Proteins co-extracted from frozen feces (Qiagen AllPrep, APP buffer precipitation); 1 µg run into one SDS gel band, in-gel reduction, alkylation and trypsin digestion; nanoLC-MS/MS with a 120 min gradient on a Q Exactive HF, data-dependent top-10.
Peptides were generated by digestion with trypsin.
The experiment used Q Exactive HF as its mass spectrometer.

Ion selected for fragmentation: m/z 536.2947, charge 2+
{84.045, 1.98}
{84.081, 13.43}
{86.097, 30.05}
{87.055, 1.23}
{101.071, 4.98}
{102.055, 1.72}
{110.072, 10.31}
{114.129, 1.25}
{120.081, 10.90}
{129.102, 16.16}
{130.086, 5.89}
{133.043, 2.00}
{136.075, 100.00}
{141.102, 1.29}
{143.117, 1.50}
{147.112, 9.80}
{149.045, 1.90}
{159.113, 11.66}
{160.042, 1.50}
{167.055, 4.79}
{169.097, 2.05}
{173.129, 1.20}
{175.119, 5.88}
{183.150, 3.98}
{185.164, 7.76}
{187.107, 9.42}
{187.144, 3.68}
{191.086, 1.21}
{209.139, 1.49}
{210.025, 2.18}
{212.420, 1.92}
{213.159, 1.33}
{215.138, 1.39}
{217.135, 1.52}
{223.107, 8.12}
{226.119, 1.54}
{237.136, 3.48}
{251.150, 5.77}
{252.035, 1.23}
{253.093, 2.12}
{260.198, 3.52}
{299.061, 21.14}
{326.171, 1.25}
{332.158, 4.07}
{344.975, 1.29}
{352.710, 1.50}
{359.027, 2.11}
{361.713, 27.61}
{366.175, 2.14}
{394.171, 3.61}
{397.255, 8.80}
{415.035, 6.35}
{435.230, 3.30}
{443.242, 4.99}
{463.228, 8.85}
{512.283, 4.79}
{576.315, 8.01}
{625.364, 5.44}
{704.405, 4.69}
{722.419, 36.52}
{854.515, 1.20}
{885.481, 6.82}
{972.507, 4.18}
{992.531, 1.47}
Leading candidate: VSYPIN(deam)HIK (confidence 99%)
Chemical formula: C50H78N12O14
Calculated monoisotopic mass: 1070.5760 Da
Precursor mass error: -1.1 ppm
Matched intensity: 73%
Neutral mass: 1070.575 Da
Ions assigned: immonium K-NH3 (84.08), immonium L/I (86.10), immonium H (110.07), y1-H2O (129.10), y1-NH3 (130.09), immonium Y (136.08), y1 (147.11), a2 (159.11), b2-H2O (169.10), b2 (187.11), int(HI) (251.15), int(N(deam)H) (253.09), y2 (260.20), int(PIN(deam)) (326.17), b3-H2O (332.16), y6^2 (361.71), int(IN(deam)H) (366.18), y3 (397.26), y7^2 (443.24), int(PIN(deam)H) (463.23), y4 (512.28), int(PIN(deam)HI) (576.32), y5 (625.36), y6 (722.42), y7 (885.48), y8 (972.51)